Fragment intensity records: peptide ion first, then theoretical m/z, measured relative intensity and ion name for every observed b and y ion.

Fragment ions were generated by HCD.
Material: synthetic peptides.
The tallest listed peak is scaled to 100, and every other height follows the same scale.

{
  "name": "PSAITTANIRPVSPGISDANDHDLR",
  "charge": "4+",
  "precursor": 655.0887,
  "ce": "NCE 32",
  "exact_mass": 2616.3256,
  "peaks": [[175.119,12,"y1"],[185.092,42,"b2"],[219.110,2,"y5^3"],[256.129,66,"b3"],[270.648,10,"y4^2"],[288.203,85,"y2"],[328.162,5,"y5^2"],[369.213,23,"b4"],[385.183,7,"y6^2"],[403.230,10,"y3"],[420.702,23,"y7^2"],[470.261,3,"b5"],[478.215,7,"y8^2"],[513.291,2,"b10^2"],[521.731,27,"y9^2"],[540.289,32,"y4"],[571.309,2,"b6"],[578.273,6,"y10^2"],[611.351,3,"b12^2"],[621.322,2,"y17^3"],[654.867,26,"b13^2"],[655.316,100,"y5"],[659.336,2,"y18^3"],[683.015,7,"y19^3"],[698.826,6,"y13^2"],[716.698,11,"y20^3"],[731.904,24,"b15^2"],[739.042,3,"b22^3"],[750.380,33,"y21^3"],[756.389,3,"b8"],[769.359,23,"y6"],[777.384,4,"b23^3"],[788.075,10,"y22^3"],[796.887,4,"y15^2"],[811.754,8,"y23^3"],[840.396,22,"y7"],[840.765,7,"y24^3"],[874.937,6,"y16^2"],[889.476,2,"b18^2"],[931.479,7,"y17^2"],[955.423,15,"y8"],[988.501,11,"y18^2"],[1024.019,19,"y19^2"],[1042.455,37,"y9"],[1074.543,26,"y20^2"],[1125.067,34,"y21^2"],[1155.539,3,"y10"],[1212.560,6,"y11"],[1308.727,3,"b13"]]
}

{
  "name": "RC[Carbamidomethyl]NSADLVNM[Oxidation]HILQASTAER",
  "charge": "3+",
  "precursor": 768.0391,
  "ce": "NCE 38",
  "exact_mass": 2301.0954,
  "peaks": [[175.119,35,"y1"],[304.162,3,"y2"],[317.139,3,"b2"],[352.643,5,"b6^2"],[409.185,7,"b7^2"],[431.182,4,"b3"],[458.719,9,"b8^2"],[476.246,5,"y4"],[515.740,3,"b9^2"],[563.278,15,"y5"],[589.251,13,"b5"],[589.258,13,"b10^2"],[634.315,28,"y6"],[657.788,6,"b11^2"],[704.278,76,"b6"],[714.330,3,"b12^2"],[762.374,39,"y7"],[817.362,49,"b7"],[857.433,3,"y15^2"],[875.458,100,"y8"],[916.431,29,"b8"],[988.542,48,"y9"],[1030.474,28,"b9"],[1125.601,14,"y10"],[1177.509,14,"b10"]]
}

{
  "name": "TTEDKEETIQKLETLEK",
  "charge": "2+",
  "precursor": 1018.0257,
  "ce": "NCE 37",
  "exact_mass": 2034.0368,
  "peaks": [[147.113,61,"y1"],[203.103,100,"b2"],[276.155,78,"y2"],[332.145,22,"b3"],[389.239,51,"y3"],[447.172,52,"b4"],[490.287,97,"y4"],[575.267,24,"b5"],[619.330,62,"y5"],[704.310,78,"b6"],[708.864,12,"b12^2"],[732.414,77,"y6"],[833.352,36,"b7"],[852.457,14,"y14^2"],[860.509,53,"y7"],[934.400,23,"b8"],[988.567,35,"y8"],[1047.484,20,"b9"],[1101.651,34,"y9"],[1175.543,29,"b10"],[1202.699,31,"y10"],[1331.742,27,"y11"],[1416.722,13,"b12"],[1460.784,16,"y12"]]
}